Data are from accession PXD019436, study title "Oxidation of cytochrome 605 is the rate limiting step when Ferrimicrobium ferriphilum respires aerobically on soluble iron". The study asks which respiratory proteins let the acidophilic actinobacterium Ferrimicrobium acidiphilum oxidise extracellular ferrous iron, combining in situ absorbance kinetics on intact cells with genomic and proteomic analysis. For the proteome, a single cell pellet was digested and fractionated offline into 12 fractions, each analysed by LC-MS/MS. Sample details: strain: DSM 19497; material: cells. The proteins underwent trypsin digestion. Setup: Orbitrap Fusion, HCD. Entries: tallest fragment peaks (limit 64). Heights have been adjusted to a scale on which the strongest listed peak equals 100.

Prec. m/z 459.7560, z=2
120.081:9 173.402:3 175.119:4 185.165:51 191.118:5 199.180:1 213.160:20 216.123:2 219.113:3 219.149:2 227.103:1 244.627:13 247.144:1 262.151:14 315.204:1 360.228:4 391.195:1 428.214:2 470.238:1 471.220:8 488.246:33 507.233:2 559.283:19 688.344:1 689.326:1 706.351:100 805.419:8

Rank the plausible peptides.
- LVFAPESR	99%

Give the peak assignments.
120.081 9 imm(F)
173.402 3 ?
175.119 4 y1
185.165 51 a2
191.118 5 internal FA-CO
199.180 1 ?
213.160 20 b2
216.123 2 ?
219.113 3 internal FA
219.149 2 internal VF-CO
227.103 1 internal PE
244.627 13 y4++
247.144 1 internal VF
262.151 14 y2
315.204 1 ?
360.228 4 b3
391.195 1 y3
428.214 2 ?
470.238 1 y4-H2O
471.220 8 y4-NH3
488.246 33 y4
507.233 2 ?
559.283 19 y5
688.344 1 y6-H2O
689.326 1 y6-NH3
706.351 100 y6
805.419 8 y7

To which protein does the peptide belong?
DUF403 domain-containing protein (FEAC_01600, A0A0D8FY23), residues 175 to 182.